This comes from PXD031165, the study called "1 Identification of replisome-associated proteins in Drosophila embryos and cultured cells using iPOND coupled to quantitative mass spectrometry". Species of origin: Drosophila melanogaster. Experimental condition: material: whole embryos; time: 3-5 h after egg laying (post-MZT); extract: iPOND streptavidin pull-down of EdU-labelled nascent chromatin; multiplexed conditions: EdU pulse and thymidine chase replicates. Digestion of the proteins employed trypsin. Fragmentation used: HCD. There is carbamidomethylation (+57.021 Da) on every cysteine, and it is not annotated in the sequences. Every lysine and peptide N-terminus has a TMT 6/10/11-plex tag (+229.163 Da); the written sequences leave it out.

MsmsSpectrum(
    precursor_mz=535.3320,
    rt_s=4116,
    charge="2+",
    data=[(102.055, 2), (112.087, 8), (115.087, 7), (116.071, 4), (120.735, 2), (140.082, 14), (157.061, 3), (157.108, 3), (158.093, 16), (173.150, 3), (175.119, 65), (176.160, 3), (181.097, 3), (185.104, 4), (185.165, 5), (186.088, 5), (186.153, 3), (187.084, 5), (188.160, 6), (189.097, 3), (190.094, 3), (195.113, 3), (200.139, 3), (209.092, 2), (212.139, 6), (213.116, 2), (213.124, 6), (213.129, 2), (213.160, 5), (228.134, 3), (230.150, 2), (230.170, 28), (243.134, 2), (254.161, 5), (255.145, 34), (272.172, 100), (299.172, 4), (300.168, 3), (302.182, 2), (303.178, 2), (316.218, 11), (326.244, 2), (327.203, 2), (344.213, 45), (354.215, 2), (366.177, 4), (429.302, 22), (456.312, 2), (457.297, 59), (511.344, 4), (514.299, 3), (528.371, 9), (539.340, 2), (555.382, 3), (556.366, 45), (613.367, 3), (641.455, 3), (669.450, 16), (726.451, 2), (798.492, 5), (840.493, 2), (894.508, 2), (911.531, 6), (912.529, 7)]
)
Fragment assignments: 175.119 y1; 272.172 y2; 514.299 y4; 613.367 y5; 726.451 y6; 344.213 b1; 457.297 b2; 556.366 b3; 669.450 b4; 798.492 b5; 157.108 y1-18; 158.093 y1-17; 254.161 y2-18; 255.145 y2-17; 539.340 b3-17; 316.218 a1; 429.302 a2; 528.371 a3; 641.455 a4; 185.165 internal-LV-28; 213.160 internal-LV; 243.134 internal-LE; 326.244 internal-LVL; 102.055 imm E; 112.087 imm R-17; 230.170 whole tag
Peptide: NLVLEPR 99%
Modifications: only the fixed ones | Elemental formula: C45[13C]4H85N12[15N]O13 | Theoretical neutral mass: 1068.6494 Da | Intensity explained: 78% | Bond coverage: 6 of 6 | From protein: T-complex protein 1 subunit gamma (CCT3, P48605) | Precursor neutral mass: 1068.649 Da | Stretches of unproven order: none